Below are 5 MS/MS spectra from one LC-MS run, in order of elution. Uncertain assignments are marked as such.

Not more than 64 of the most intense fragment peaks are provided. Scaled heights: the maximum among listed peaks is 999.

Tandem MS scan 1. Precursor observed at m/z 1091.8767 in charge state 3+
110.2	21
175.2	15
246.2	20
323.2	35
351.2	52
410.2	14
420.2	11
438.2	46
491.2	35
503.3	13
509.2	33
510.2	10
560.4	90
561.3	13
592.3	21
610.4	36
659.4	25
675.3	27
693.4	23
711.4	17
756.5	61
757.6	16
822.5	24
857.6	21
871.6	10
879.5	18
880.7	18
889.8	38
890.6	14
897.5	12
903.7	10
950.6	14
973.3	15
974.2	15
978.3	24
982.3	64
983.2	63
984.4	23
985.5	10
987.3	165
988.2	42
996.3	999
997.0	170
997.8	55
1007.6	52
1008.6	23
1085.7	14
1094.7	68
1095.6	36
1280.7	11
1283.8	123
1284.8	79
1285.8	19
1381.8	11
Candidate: M[Oxidation]KKTAEDYLGEPVTEAVITVPAYFNDAQR picked at isotope +1
Match confidence: tentative, 55%
Peak annotations:
y18²⁺ 996.3
y18-H2O²⁺ or b18-H2O²⁺ 987.3

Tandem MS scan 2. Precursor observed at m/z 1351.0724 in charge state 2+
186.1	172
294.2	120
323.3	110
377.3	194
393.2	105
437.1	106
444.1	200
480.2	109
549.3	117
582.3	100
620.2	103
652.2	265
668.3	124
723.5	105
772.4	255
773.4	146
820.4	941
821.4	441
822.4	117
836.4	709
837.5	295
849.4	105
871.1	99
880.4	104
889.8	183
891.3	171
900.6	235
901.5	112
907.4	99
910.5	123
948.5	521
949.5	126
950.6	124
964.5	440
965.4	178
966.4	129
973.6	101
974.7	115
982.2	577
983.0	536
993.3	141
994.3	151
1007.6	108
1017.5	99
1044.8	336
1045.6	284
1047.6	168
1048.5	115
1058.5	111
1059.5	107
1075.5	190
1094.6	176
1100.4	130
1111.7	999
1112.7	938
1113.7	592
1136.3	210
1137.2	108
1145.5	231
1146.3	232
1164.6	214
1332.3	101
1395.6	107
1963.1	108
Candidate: NVGSFDNNDENVGSGM[+15.9949]VGAPACGDVMK picked at isotope +1
Match confidence: leaning, 75%
Runners-up: NVGSFDNN[+0.9840]DENVGSGM[+15.9949]VGAPACGDVMK (doubtful, 5%)
A deamidated peptide is hard to tell from a heavier isotope of the unmodified one.
Peak annotations (best match):
y8 820.4
y10 948.5
y8 isotope 821.4
y6 652.2
y3 377.3
b10-NH3 1075.5
a2 186.1
y9 891.3
y11 1047.6
y10 isotope 949.5
y5 549.3
y11 isotope 1048.5
y15 1395.6
y7 723.5
b6 620.2

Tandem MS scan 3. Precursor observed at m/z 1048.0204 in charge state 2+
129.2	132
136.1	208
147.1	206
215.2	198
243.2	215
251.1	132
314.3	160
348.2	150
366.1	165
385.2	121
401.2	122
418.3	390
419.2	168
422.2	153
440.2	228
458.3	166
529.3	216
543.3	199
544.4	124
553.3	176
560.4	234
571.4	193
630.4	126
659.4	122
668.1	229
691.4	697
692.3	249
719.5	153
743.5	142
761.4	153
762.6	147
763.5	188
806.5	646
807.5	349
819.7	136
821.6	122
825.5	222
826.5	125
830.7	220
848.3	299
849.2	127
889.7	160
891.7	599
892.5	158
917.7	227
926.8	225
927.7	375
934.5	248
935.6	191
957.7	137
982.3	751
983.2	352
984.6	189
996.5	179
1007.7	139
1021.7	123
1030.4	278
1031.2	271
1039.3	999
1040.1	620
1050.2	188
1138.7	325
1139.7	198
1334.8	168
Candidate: ELASGLSCPVGFKN[+0.9840]GTDGTIK
Match confidence: fairly confident, 85%
Peak annotations:
parent-H2O²⁺ 1039.3
y7 691.4
y8 806.5
y18²⁺ 891.7
y4 418.3
y8 isotope 807.5
y11 1138.7
y17²⁺ 848.3
y7 isotope 692.3
y9 934.5
y13²⁺ 668.1
b5-H2O 440.2
b2 243.2
y1 147.1
a6 543.3
y11 isotope 1139.7
a2 215.2
b6 571.4
b11-H2O 996.5
b6-H2O 553.3
y13 1334.8
b5 458.3
b3 314.3
y14²⁺ 719.5
b8 761.4
y16²⁺ 819.7
y1-H2O 129.2
a7 630.4
b4 401.2

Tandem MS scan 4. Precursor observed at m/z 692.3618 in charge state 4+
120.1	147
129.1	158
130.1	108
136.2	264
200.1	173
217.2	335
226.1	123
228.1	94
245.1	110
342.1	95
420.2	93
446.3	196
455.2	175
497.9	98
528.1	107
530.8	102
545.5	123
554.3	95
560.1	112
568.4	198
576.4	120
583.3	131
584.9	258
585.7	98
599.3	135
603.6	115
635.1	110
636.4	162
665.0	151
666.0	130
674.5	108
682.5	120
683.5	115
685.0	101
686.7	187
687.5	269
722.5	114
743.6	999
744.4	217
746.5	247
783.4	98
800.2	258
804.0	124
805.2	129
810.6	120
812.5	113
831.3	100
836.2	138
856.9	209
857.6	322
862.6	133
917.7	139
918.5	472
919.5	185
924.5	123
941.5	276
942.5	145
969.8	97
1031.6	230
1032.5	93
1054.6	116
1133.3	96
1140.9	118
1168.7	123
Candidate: MLNKPVEELNIITCHLGN[+0.9840]GGSVSAIR
Match confidence: fairly confident, 85%
Peak annotations:
y15²⁺ 743.6
y10 918.5
a2 217.2
b8 941.5
b10²⁺ or y12²⁺ 584.9
y16²⁺ or b14²⁺ 800.2
y8 746.5
y11 1031.6
y4 446.3
y10 isotope 919.5
b8 isotope 942.5
y12 or b10 1168.7
b8-NH3 924.5
y5 545.5
y22²⁺ 1140.9
b9 1054.6
b7 812.5
b2 245.1
y11 isotope 1032.5

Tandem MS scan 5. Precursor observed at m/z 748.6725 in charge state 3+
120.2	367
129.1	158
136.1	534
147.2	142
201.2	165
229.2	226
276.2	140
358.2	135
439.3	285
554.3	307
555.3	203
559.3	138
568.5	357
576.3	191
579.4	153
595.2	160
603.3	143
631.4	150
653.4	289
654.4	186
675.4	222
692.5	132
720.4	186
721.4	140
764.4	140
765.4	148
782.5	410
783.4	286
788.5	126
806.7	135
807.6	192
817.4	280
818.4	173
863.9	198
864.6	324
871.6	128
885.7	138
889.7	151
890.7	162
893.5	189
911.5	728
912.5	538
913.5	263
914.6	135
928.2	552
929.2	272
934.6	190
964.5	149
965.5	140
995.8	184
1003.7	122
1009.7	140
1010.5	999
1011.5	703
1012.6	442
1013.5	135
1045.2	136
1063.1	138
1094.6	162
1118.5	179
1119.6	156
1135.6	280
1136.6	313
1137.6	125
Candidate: VN[Deamidated]DGPFADFNGVVEEVDYEK
Match confidence: fairly confident, 85%
Runners-up: VNDGPFADFN[Deamidated]GVVEEVDYEK (doubtful, 10%)
Same sequence; the site is what is uncertain.
Precursor mass error: +2.2 ppm | Cleavages seen: 12 of 19 | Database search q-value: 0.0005
Peak annotations (best match):
y8 1010.5
y7 911.5
y8 isotope 1011.5
y7 isotope 912.5
immonium Y 136.1
y6 782.5
immonium F 120.2
b11²⁺ 568.5
y4 554.3
y5 653.4
y3 439.3
b11 1135.6
b8 817.4
y14²⁺ 807.6
b8 isotope 818.4
y1-H2O 129.1
b6 631.4
b9 964.5
y6-NH3 765.4
a6 603.3
y1 147.2
y2 276.2
y6-H2O 764.4
b11-H2O²⁺ 559.3

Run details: The proteins were cleaved with trypsin. Fragmentation: HCD; instrument: Orbitrap Fusion. Fragment m/z values are accurate only to about 0.5.